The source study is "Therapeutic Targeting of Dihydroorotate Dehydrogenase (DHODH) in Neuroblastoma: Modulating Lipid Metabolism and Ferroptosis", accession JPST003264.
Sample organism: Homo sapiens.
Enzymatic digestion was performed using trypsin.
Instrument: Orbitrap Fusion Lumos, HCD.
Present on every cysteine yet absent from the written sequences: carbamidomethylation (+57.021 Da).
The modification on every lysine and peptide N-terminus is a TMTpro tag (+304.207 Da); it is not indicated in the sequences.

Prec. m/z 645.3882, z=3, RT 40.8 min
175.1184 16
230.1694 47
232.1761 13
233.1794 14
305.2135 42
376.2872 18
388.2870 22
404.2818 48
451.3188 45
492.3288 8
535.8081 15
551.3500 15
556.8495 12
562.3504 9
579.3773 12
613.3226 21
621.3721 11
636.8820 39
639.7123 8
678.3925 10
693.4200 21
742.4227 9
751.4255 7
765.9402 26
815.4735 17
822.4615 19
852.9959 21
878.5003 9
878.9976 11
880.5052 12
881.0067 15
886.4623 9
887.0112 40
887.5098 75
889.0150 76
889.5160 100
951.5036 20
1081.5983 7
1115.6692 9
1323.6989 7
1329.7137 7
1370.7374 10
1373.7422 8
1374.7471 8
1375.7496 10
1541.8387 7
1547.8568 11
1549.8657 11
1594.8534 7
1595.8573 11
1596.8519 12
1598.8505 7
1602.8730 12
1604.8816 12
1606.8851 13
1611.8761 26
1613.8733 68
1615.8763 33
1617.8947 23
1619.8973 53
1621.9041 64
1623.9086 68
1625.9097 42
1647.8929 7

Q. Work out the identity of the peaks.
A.
* 305.2135 = cleaved tag
* 376.2872 = a1
* 404.2818 = b1
* 451.3188 = y1
* 492.3288 = b3(2+)
* 551.3500 = b2
* 556.8495 = b4(2+)
* 562.3504 = y2-NH3
* 579.3773 = y2
* 621.3721 = b5(2+)
* 639.7123 = precursor-NH3(3+)
* 678.3925 = b6(2+)
* 693.4200 = y3
* 742.4227 = b7(2+)
* 765.9402 = y7(2+)
* 822.4615 = y4
* 951.5036 = y5

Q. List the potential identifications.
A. VFKEENQK
Chance of being right: 0.99
Also possible: none found

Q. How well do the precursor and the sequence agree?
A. m/z calculated: 645.3891. Resulting error: -1.4 ppm.

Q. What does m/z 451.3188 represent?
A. m/z 451.3188: y1, the last residue (K), charge 1+.

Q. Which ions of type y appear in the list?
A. y1, y2, y3, y4, y5 and y7.